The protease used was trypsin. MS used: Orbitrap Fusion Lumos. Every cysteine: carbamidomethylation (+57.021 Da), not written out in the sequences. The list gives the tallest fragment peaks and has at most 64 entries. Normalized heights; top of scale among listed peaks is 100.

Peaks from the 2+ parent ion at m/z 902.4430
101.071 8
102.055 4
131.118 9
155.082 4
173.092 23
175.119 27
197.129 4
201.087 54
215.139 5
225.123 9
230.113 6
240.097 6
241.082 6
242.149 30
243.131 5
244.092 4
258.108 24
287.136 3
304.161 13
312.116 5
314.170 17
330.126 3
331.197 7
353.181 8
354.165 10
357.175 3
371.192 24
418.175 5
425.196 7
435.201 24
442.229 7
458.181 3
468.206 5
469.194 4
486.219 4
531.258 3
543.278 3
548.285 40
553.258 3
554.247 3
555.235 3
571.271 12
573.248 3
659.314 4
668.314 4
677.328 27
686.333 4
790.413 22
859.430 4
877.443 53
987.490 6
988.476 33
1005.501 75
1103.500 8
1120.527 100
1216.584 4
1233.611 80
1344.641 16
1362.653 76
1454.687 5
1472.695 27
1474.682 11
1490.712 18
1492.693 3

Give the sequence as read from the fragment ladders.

Neutral precursor mass: 1802.871 Da, from m/z 902.4430 at charge 2+.

Reading from the C-terminal end, the y series starts at water plus a proton (19.018):
y1 175.119: +156.101 = R
y2 304.161: +129.042 = E
y3 435.201: +131.040 = M
y4 548.285: +113.084 = L/I
y5 677.328: +129.043 = E
y6 790.413: +113.085 = L/I
y7 877.443: +87.030 = S
y8 1005.501: +128.058 = Q
y9 1120.527: +115.026 = D
y10 1233.611: +113.084 = L/I
y11 1362.653: +129.042 = E
y12 1490.712: +128.059 = Q
Subtract the last y ion from the whole peptide (MH+): 313.17 = a gap, not read here

b series, N-terminal end first, starting from the mass of a proton (1.007):
b2 201.087: +200.080 = tentatively A + E, order unknown
b3 314.170: +113.083 = L/I
b4 442.229: +128.059 = Q
b5 571.271: +129.042 = E

So far the sequence reads [gap 200.080]LQELDQSLELMER, with masses in place of the unread parts. Read L as L or I.

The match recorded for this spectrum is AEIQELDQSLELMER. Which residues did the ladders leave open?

200.080 = AE (calculated 200.080)
Calculated mass 1802.872 Da; observed 1802.871 Da.

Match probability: 99%
Identified fragments: 175.119 is y1; 304.161 is y2; 435.201 is y3; 548.285 is y4; 677.328 is y5; 790.413 is y6; 877.443 is y7; 1005.501 is y8; 1120.527 is y9; 1233.611 is y10; 1362.653 is y11; 1490.712 is y12; 201.087 is b2; 314.170 is b3; 442.229 is b4; 571.271 is b5; 287.136 is y2-NH3; 418.175 is y3-NH3; 531.258 is y4-NH3; 659.314 is y5-H2O; 859.430 is y7-H2O; 987.490 is y8-H2O; 988.476 is y8-NH3; 1103.500 is y9-NH3; 1216.584 is y10-NH3; 1344.641 is y11-H2O; 1472.695 is y12-H2O; 553.258 is b5-H2O; 554.247 is b5-NH3; 173.092 is a2; 543.278 is a5; 230.113 is internal QE-CO; 240.097 is internal QE-H2O; 242.149 is internal IQ; 244.092 is internal DQ; 258.108 is internal QE; 353.181 is internal EIQ-H2O; 357.175 is internal LDQ; 371.192 is internal EIQ; 486.219 is internal QELD; 101.071 is Imm-Q; 102.055 is Imm-E